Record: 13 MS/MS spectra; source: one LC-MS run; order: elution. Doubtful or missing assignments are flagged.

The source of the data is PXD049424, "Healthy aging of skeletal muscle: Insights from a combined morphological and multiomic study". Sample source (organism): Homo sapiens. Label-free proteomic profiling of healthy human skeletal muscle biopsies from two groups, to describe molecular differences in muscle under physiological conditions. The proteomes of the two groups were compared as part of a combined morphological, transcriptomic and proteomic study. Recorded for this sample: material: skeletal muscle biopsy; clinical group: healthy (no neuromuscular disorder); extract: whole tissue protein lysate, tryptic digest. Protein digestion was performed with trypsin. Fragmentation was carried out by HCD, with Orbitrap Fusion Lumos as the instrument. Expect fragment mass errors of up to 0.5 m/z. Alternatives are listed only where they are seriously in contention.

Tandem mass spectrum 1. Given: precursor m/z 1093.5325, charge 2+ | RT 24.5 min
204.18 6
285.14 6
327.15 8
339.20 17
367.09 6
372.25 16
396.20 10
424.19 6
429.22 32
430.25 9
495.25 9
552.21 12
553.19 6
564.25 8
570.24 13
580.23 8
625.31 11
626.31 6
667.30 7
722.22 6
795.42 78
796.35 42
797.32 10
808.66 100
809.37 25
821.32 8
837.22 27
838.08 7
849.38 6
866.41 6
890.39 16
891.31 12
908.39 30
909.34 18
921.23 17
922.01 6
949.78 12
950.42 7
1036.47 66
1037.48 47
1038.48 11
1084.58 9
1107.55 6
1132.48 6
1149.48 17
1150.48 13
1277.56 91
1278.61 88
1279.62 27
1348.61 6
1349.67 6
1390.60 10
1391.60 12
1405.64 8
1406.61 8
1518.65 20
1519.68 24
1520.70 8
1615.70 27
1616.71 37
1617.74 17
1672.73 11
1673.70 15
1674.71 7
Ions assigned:
* 809.37 = y6
* 908.39 = y7
* 1036.47 = y8
* 1149.48 = y9
* 1277.56 = y10
* 1405.64 = y11
* 1518.65 = y12
* 890.39 = y7-H2O or b14++
* 1084.58 = prec-H2O++
* 1406.61 = y11 M+1
Proposed peptides:
1) EHDER(+0.98)IKQLQVELC(+57.02)EMK [20%]
2) EHDERIKQ(+0.98)LQVELC(+57.02)EMK [15%]
3) EHDERIKQLQ(+0.98)VELC(+57.02)EMK [5%]
Localization is not certain.
Measured neutral mass: 2185.050 Da

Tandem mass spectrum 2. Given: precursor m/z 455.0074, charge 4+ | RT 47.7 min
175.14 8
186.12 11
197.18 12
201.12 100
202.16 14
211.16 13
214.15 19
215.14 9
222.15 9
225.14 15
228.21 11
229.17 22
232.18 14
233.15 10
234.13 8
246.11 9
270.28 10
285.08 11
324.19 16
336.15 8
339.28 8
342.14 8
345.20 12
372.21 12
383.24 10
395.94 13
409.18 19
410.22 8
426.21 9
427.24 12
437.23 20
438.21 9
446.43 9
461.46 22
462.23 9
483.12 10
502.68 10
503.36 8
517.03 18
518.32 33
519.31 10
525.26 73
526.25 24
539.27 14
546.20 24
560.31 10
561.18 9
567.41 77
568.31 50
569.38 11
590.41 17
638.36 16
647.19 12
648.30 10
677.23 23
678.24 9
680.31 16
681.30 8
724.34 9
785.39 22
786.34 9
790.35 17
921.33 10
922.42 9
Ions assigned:
* 175.14 = y1
* 232.18 = y2
* 345.20 = y3
* 525.26 = y5
* 638.36 = y6
* 785.39 = y7
* 567.41 = b5
* 680.31 = b6
* 517.03 = b9++
* 590.41 = b10++
* 539.27 = a5
* 526.25 = y5 M+1
* 681.30 = b6 M+1
* 786.34 = y7 M+1
Proposed peptides:
1) ARPELLQSHFIPT(-18.01)IGR [85%]
Modifications: dehydration on T13 | Molecular formula: C83H133N25O21 | Bonds covered: 8 of 15 | Species: Homo sapiens | Measured neutral mass: 1816.000 Da | Order not shown by the fragments: A1-L5, Q7-H9, P12-T13

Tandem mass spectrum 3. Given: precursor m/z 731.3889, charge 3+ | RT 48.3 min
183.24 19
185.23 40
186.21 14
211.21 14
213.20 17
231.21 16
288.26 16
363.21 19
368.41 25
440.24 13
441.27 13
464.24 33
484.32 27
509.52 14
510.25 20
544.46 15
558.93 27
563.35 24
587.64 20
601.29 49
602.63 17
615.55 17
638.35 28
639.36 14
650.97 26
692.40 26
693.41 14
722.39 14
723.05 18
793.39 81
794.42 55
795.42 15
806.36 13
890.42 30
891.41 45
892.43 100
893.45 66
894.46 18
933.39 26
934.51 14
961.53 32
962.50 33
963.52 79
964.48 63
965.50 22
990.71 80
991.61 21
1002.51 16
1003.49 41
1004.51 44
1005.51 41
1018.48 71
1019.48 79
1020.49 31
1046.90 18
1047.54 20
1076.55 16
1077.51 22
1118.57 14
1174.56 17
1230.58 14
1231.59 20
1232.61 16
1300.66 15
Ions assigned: no ion series assigned
Proposed peptides: no confident match
Measured neutral mass: 2191.145 Da

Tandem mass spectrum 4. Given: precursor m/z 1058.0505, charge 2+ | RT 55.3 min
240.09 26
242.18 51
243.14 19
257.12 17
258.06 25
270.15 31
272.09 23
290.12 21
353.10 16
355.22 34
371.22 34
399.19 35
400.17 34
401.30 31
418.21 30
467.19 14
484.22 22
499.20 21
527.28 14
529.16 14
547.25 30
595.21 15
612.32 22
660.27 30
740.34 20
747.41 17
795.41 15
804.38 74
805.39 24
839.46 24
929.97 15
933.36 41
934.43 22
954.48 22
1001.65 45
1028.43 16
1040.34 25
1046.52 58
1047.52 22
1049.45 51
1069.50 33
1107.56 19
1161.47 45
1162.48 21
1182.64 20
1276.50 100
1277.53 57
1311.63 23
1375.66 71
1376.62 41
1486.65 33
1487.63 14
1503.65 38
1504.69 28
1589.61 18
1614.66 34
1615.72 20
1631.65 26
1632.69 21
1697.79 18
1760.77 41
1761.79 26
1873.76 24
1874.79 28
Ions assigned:
* 290.12 = y2
* 418.21 = y3
* 547.25 = y4
* 660.27 = y5
* 747.41 = y6
* 804.38 = y7
* 933.36 = y8
* 1046.52 = y9
* 1161.47 = y10
* 1276.50 = y11
* 1375.66 = y12
* 1503.65 = y13
* 1631.65 = y14
* 1760.77 = y15
* 1873.76 = y16
* 1001.65 = y17++
* 242.18 = b2
* 355.22 = b3
* 484.22 = b4
* 612.32 = b5
* 740.34 = b6
* 839.46 = b7
* 954.48 = b8
* 1069.50 = b9
* 1182.64 = b10
* 1311.63 = b11
* 1697.79 = b15
* 272.09 = y2-H2O
* 529.16 = y4-H2O
* 1028.43 = y9-H2O
* 1486.65 = y13-NH3
* 1614.66 = y14-NH3
* 467.19 = b4-NH3
* 595.21 = b5-NH3
* 1049.45 = prec-H2O++
* 805.39 = y7 M+1
* 934.43 = y8 M+1
* 1047.52 = y9 M+1
* 1162.48 = y10 M+1
* 1277.53 = y11 M+1
* 1376.62 = y12 M+1
* 1487.63 = y13-NH3 M+1
* 1504.69 = y13 M+1
* 1615.72 = y14-NH3 M+1
* 1632.69 = y14 M+1
* 1761.79 = y15 M+1
* 1874.79 = y16 M+1
Proposed peptides:
1) IKLEQQVDDLEGSLEQE(+14.02)K [80%]
2) IKLEQQVDDLEGSLEQEK(+14.02) [10%]
Localization is not certain.
Measured neutral mass: 2114.086 Da

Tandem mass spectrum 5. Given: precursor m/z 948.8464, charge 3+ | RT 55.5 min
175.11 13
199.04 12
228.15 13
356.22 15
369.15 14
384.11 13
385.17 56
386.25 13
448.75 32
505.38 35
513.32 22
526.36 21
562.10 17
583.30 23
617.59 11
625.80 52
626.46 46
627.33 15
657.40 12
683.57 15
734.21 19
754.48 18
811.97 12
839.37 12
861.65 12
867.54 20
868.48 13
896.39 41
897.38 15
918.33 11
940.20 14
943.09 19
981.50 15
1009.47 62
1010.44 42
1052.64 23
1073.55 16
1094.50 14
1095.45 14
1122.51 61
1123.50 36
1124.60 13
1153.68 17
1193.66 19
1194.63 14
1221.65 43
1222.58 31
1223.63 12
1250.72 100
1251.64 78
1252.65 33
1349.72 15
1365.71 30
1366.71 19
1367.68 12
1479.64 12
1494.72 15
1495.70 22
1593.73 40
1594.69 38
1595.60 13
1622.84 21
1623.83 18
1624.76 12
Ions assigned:
* 175.11 = y1
* 385.17 = y3
* 513.32 = y4
* 626.46 = y5
* 754.48 = y6
* 867.54 = y7
* 1052.64 = y9
* 1153.68 = y10
* 1250.72 = y11
* 625.80 = y11++
* 1365.71 = y12
* 683.57 = y12++
* 1494.72 = y13
* 1622.84 = y14
* 811.97 = y14++
* 861.65 = y15++
* 918.33 = y16++
* 369.15 = b3
* 583.30 = b5
* 356.22 = b6++
* 839.37 = b7
* 448.75 = b8++
* 1009.47 = b9
* 505.38 = b9++
* 1122.51 = b10
* 562.10 = b10++
* 1221.65 = b11
* 1349.72 = b12
* 1593.73 = b14
* 981.50 = a9
* 1193.66 = a11
* 896.39 = b8 or b16++
* 386.25 = y3 M+1
* 627.33 = y5 M+1
* 868.48 = y7 M+1
* 1010.44 = b9 M+1
* 1123.50 = b10 M+1
* 1222.58 = b11 M+1
* 1251.64 = y11 M+1
* 1366.71 = y12 M+1
* 1594.69 = b14 M+1
* 1623.83 = y14 M+1
Proposed peptides:
1) RPDVDQQGLLVQEDPTGQLQLKPLR isolated at M+1 [70%]
2) RPDVDQQGLLVQ(+0.98)EDPTGQLQLKPLR [15%]
Deamidation and a 13C precursor both add about 1 Da.
Species: Homo sapiens | Measured neutral mass: 2843.517 Da (M+1 peak)

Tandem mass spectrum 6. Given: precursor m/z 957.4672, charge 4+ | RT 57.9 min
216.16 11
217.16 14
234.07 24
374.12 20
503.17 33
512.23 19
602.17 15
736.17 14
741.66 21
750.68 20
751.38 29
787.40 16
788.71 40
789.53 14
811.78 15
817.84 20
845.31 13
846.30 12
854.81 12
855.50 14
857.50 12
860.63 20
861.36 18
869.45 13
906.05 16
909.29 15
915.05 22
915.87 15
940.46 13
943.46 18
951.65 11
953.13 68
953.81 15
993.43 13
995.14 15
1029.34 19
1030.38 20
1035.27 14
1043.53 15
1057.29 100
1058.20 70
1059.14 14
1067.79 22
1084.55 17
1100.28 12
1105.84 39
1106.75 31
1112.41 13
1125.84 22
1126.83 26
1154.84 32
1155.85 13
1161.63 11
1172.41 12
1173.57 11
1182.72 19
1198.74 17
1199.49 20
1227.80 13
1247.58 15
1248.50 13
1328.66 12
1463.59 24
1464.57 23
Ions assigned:
* 234.07 = y2
* 512.23 = y4
* 869.45 = y7
* 1084.55 = y9
* 1247.58 = y10
* 1463.59 = y12
* 857.50 = y14++
* 951.65 = y24+++
* 602.17 = b5
* 943.46 = b16++
* 993.43 = b17++
* 1057.29 = b18++
* 1182.72 = b20++
* 817.84 = b21+++
* 1067.79 = b27+++
* 1105.84 = b28+++
* 1154.84 = b29+++
* 1198.74 = b30+++
* 1227.80 = b31+++
* 216.16 = y2-H2O
* 1199.49 = b10-H2O
* 217.16 = a2 or y2-NH3
* 788.71 = b20+++ or y13++
* 953.13 = prec-H2O++++
* 1248.50 = y10 M+1
* 1464.57 = y12 M+1
Proposed peptides:
1) IMAER(+0.98)EDEELLRPVTTTQHLSEYKSELDFMSK [60%]
2) IMAEREDEELLRPVTTTQ(+0.98)HLSEYKSELDFMSK [15%]
Localization is not certain.
Measured neutral mass: 3825.840 Da

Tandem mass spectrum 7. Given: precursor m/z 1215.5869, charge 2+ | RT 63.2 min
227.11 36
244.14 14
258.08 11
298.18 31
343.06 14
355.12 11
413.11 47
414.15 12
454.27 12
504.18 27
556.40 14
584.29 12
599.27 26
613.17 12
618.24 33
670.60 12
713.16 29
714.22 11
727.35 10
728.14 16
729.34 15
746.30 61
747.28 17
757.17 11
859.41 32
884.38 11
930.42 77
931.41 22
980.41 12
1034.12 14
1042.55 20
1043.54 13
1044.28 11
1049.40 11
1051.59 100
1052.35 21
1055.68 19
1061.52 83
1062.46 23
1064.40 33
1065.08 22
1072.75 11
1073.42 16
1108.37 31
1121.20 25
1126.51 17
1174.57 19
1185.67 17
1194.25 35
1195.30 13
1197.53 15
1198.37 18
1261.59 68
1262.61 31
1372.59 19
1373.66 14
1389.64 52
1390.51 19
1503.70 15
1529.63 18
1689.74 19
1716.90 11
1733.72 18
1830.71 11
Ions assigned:
* 504.18 = y4
* 618.24 = y5
* 746.30 = y6
* 859.41 = y7
* 930.42 = y8
* 1061.52 = y9
* 1174.57 = y10
* 1261.59 = y11
* 1389.64 = y12
* 1073.42 = y19++
* 884.38 = b9
* 1372.59 = y12-NH3
* 1529.63 = y13-NH3
* 1830.71 = y16-NH3
* 355.12 = a4
* 727.35 = a8
* 258.08 = a3 or y2-H2O
* 747.28 = y6 M+1
* 931.41 = y8 M+1
* 1062.46 = y9 M+1
* 1262.61 = y11 M+1
* 1373.66 = y12-NH3 M+1
* 1390.51 = y12 M+1
Proposed peptides:
1) ATLPEADGER(+0.98)QSIMAIQNEVEK [90%]
Modifications: citrullination on R10 | Molecular formula: C101H168N28O39S | Bonds covered: 11 of 21 | Species: Homo sapiens | Measured neutral mass: 2429.159 Da | Order not shown by the fragments: A1-L3, P4-E9, E19-K22

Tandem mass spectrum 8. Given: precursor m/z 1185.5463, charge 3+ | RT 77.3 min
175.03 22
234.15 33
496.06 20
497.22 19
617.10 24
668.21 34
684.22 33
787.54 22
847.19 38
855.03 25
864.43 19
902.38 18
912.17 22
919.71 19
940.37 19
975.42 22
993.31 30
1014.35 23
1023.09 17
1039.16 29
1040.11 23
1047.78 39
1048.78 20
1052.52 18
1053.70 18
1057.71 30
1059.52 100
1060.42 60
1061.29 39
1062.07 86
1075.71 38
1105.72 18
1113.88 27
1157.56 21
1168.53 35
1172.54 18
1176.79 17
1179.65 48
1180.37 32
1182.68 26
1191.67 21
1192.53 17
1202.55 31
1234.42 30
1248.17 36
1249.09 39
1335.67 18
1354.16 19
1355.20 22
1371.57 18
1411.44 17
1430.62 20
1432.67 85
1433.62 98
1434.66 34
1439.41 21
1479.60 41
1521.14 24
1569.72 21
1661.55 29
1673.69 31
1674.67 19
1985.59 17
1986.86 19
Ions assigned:
* 234.15 = y2
* 175.03 = y3++
* 496.06 = y4
* 668.21 = y6
* 1059.52 = y9
* 1172.54 = y10
* 1335.67 = y11
* 1432.67 = y12
* 1569.72 = y13
* 1354.16 = y23++
* 1113.88 = y28+++
* 684.22 = b6
* 847.19 = b7
* 975.42 = b8
* 855.03 = b15++
* 919.71 = b16++
* 993.31 = b17++
* 1191.67 = b20++
* 1248.17 = b21++
* 1479.60 = b25++
* 1052.52 = b18-H2O++
* 1182.68 = b20-H2O++
* 1521.14 = b26-NH3++ or b26-H2O++
* 1060.42 = y9 M+1
Proposed peptides:
1) SKDSEHYKAFEDAAEEFHPYIPFFATFDSK isolated at M+1 [99%]
Modifications: none | Molecular formula: C166H225N37O51 | Bonds covered: 16 of 29 | Species: Homo sapiens | Measured neutral mass: 3553.617 Da (M+1 peak) | Order not shown by the fragments: S1-K2, D3-H6, A9-E15, P22-F24, S29-K30

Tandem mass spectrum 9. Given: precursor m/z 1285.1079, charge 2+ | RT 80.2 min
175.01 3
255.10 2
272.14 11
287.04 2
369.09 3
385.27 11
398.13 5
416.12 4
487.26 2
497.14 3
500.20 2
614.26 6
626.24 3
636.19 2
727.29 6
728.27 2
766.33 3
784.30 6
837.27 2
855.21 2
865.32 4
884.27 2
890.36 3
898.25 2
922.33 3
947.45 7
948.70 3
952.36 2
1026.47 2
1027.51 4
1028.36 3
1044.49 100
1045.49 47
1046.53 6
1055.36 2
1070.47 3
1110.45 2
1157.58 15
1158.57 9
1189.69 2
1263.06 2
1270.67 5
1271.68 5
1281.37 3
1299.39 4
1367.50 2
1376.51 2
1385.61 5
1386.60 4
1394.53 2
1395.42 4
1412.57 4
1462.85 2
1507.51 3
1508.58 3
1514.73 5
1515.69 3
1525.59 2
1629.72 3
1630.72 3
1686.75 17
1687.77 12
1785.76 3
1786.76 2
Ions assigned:
* 175.01 = y1
* 272.14 = y2
* 385.27 = y3
* 500.20 = y4
* 614.26 = y5
* 727.29 = y6
* 890.36 = y7
* 947.45 = y8
* 1044.49 = y9
* 1157.58 = y10
* 1270.67 = y11
* 1385.61 = y12
* 1514.73 = y13
* 1629.72 = y14
* 1686.75 = y15
* 1785.76 = y16
* 287.04 = b4
* 416.12 = b5
* 784.30 = b9
* 1055.36 = b12
* 1299.39 = b14
* 1412.57 = b15
* 1525.59 = b16
* 255.10 = y2-NH3
* 1026.47 = y9-H2O
* 1027.51 = y9-NH3
* 398.13 = b5-H2O
* 497.14 = b6-H2O
* 766.33 = b9-H2O
* 865.32 = b10-H2O
* 922.33 = b11-H2O
* 1281.37 = b14-H2O
* 1394.53 = b15-H2O
* 1395.42 = b15-NH3
* 1507.51 = b16-H2O
* 487.26 = a6
* 728.27 = y6 M+1
* 1028.36 = y9-NH3 M+1
* 1045.49 = y9 M+1
* 1158.57 = y10 M+1
* 1386.60 = y12 M+1
* 1515.69 = y13 M+1
* 1630.72 = y14 M+1
* 1687.77 = y15 M+1
* 1786.76 = y16 M+1
Proposed peptides:
1) TGAGEVN(-17.03)GDVGDEDLLPGYLNDIPR [70%]
Measured neutral mass: 2568.201 Da

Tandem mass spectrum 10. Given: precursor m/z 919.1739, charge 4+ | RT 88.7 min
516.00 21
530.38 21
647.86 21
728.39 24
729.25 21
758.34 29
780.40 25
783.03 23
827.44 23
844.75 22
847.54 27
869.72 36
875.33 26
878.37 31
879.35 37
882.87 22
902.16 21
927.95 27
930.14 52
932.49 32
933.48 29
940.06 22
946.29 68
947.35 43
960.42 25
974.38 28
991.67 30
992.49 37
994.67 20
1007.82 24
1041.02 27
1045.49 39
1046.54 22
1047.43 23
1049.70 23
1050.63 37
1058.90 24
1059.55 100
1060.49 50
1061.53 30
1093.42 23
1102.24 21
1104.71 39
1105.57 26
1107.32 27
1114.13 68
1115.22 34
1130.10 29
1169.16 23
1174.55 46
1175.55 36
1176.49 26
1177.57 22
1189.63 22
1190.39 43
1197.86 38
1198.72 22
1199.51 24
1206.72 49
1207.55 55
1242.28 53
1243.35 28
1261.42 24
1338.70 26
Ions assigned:
* 728.39 = y6
* 827.44 = y7
* 974.38 = y8
* 1045.49 = y9
* 1174.55 = y10
* 783.03 = y13++
* 1049.70 = y18++
* 1114.13 = y19++
* 1206.72 = y21++
* 1242.28 = y22++
* 875.33 = b7
* 1059.55 = b9
* 530.38 = b9++
* 1190.39 = b10
* 1261.42 = b11
* 946.29 = b8 or b17++
* 1046.54 = y9 M+1
* 1060.49 = b9 M+1
* 1175.55 = y10 M+1
Proposed peptides:
1) MKEEEVEALMAGQEDSNGC(+57.02)INYEAFVKHIMSI isolated at M+1 [70%]
2) MKEEEVEALMAGQEDSN(+0.98)GC(+57.02)INYEAFVKHIMSI [15%]
Deamidation and a 13C precursor both add about 1 Da.
Species: Homo sapiens | Measured neutral mass: 3672.666 Da (M+1 peak)

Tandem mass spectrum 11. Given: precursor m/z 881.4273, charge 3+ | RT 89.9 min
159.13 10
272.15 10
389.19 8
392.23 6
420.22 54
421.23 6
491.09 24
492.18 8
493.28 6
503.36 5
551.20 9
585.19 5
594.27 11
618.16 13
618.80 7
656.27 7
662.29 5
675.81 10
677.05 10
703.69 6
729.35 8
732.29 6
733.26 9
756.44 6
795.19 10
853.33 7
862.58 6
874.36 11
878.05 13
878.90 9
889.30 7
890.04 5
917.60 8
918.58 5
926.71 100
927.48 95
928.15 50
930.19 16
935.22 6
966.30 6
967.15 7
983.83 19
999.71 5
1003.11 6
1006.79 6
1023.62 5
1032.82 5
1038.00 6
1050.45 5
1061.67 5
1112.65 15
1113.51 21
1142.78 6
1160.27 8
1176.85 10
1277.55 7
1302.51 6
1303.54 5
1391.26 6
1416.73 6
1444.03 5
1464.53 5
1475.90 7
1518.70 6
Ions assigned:
* 389.19 = y3
* 889.30 = y7
* 594.27 = y10++
* 1416.73 = y13
* 878.05 = y16++
* 926.71 = y17++
* 618.16 = y17+++
* 983.83 = y18++
* 420.22 = b3
* 491.09 = b4
* 917.60 = y17-H2O++
* 662.29 = b11-H2O++
* 392.23 = a3
* 159.13 = immonium W
* 421.23 = b3 M+1
* 492.18 = b4 M+1
Proposed peptides:
1) C(+39.99)YLAWNPPLQDGGANISHYIIEK [40%]
Measured neutral mass: 2641.260 Da

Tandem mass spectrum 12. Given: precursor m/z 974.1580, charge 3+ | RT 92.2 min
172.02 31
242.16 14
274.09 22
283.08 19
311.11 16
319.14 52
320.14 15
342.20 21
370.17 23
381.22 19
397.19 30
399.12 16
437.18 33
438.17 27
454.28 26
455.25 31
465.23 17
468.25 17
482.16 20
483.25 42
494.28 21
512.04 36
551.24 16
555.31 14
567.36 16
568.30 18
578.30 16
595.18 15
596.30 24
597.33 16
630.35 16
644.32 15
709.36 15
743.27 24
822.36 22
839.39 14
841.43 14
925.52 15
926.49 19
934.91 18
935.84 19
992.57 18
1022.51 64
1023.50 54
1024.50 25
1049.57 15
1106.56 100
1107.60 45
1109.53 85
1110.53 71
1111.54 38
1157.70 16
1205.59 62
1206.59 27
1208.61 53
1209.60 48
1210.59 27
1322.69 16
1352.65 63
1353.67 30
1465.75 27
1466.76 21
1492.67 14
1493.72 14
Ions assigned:
* 397.19 = y3
* 468.25 = y4
* 596.30 = y5
* 709.36 = y6
* 925.52 = y8
* 1022.51 = y9
* 512.04 = y9++
* 1109.53 = y10
* 555.31 = y10++
* 1208.61 = y11
* 1492.67 = y14
* 172.02 = b2
* 319.14 = b3
* 482.16 = b4
* 595.18 = b5
* 743.27 = b13++
* 242.16 = y2-H2O
* 465.23 = b4-NH3
* 839.39 = b7-H2O
* 578.30 = y5-H2O or b5-NH3
* 1110.53 = y10 M+1
* 1209.60 = y11 M+1
* 1493.72 = y14 M+1
Proposed peptides:
1) GNFYIFDVLDQDGNIVSPSEIQAHLK isolated at M+1 [75%]
2) GNFYIFDVLDQDGN(+0.98)IVSPSEIQAHLK [5%]
3) GNFYIFDVLDQ(+0.98)DGNIVSPSEIQAHLK [5%]
Species: Homo sapiens | Measured neutral mass: 2919.452 Da (M+1 peak)

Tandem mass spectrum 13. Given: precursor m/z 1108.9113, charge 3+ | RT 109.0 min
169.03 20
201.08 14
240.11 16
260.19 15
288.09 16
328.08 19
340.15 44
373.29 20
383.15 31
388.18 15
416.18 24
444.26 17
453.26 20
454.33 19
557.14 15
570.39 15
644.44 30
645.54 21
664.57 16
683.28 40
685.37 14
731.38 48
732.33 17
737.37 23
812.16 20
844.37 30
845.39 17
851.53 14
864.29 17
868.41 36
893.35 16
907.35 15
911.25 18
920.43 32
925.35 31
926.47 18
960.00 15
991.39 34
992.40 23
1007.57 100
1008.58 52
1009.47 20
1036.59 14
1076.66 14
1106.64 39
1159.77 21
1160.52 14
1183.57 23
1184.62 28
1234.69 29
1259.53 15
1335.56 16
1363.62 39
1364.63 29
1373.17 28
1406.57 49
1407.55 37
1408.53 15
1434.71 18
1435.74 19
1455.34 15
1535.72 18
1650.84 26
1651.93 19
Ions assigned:
* 260.19 = y2
* 373.29 = y3
* 444.26 = y4
* 644.44 = y6
* 731.38 = y7
* 844.37 = y8
* 1007.57 = y9
* 1106.64 = y10
* 1234.69 = y11
* 1363.62 = y12
* 1434.71 = y13
* 1535.72 = y14
* 1650.84 = y15
* 911.25 = y17++
* 960.00 = y18++
* 416.18 = b5
* 683.28 = b8
* 868.41 = b10
* 925.35 = b11
* 1335.56 = b15
* 907.35 = b11-H2O
* 1036.59 = b23-H2O++
* 388.18 = a5
* 1406.57 = b16 or y28++
* 732.33 = y7 M+1
* 845.39 = y8 M+1
* 926.47 = b11 M+1
* 1008.58 = y9 M+1
* 1364.63 = y12 M+1
* 1435.74 = y13 M+1
* 1651.93 = y15 M+1
Proposed peptides:
1) LGGGMPGLGQGPPTDAPAVDTAEQVYISSLALLK isolated at M+1 [90%]
Modifications: none | Molecular formula: C147H239N37O48S | Bonds covered: 20 of 33 | Species: Homo sapiens | Measured neutral mass: 3323.712 Da (M+1 peak) | Order not shown by the fragments: L1-M5, P6-L8, G9-Q10, P12-D15, A18-V19, S29-L30, L33-K34